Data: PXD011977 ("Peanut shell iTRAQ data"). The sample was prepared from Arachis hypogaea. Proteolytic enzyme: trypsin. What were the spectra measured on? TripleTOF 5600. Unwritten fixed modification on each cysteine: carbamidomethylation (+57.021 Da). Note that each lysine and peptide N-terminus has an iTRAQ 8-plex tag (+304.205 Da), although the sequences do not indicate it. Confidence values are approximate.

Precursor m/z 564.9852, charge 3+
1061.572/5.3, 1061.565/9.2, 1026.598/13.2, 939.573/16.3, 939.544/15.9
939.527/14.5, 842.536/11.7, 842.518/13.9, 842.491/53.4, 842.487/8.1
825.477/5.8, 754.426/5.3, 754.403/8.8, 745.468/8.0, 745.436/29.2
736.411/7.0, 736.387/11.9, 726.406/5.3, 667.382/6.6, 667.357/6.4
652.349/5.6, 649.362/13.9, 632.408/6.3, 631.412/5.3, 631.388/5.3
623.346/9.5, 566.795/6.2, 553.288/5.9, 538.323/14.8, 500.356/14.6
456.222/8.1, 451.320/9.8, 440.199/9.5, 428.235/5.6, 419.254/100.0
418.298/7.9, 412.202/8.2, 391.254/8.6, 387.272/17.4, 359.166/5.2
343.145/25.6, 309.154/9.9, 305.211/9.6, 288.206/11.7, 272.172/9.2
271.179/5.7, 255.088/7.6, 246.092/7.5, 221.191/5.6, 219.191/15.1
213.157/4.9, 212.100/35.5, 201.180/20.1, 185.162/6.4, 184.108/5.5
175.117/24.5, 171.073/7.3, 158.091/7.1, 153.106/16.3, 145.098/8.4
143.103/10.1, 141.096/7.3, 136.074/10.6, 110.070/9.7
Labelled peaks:
  158.091 y_1-NH3
  175.117 y_1
  213.157 int. IV
  246.092 int. NM
  271.179 y_2-NH3
  288.206 y_2
  305.211 intact tag
  309.154 int. PPN
  343.145 int. PNM
  387.272 y_3
  391.254 a_1
  419.254 b_1
  440.199 int. PPNM
  500.356 y_4
  538.323 a_2
  631.388 y_5
  649.362 b_3-H2O
  652.349 int. PPNMIV
  667.382 b_3
  726.406 a_4
  736.387 b_4-H2O
  745.436 y_6
  754.403 b_4
  825.477 y_7-NH3
  842.491 y_7
  939.544 y_8
Interpretation: NFTSPPNMIVIR
Estimated probability: 99%
Molecular formula: C69[13C]7H125N20[15N]O20S; Calculated monoisotopic mass: 1691.9336 Da; Precursor mass error: +0.1 ppm; Matched intensity: 54%; Bonds covered: 10 of 11; Species: Arachis hypogaea